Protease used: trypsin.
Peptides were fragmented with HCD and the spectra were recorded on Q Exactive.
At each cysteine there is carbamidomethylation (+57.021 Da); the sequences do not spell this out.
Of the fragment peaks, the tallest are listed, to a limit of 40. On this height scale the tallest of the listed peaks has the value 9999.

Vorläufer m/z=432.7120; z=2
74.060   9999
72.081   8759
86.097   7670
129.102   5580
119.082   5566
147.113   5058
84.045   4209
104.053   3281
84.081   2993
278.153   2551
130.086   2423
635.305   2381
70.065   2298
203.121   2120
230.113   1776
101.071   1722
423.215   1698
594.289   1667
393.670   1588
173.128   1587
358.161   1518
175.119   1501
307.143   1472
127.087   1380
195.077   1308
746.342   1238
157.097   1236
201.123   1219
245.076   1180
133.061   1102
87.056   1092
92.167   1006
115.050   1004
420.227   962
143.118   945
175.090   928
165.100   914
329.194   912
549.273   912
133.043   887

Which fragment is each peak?
74.06 (a1) | 84.05 (imm(E-H2O)) | 84.08 (imm(K-NH3)) | 86.10 (imm(L/I)) | 101.07 (imm(Q)) | 104.05 (imm(M)) | 129.10 (y1-H2O) | 130.09 (y1-NH3) | 147.11 (y1) | 230.11 (b2) | 278.15 (y2) | 358.16 (DEL internal) | 635.31 (y5) | 746.34 (y6-NH3)

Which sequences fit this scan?
TQDELMK [good, 90%]

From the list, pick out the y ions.
y1, y2 and y5.

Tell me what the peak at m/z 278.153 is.
m/z: 278.153 | Ion: y2 | Description: the last 2 residues (MK), charge 1+

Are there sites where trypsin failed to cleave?
No.

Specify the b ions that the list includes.
b2.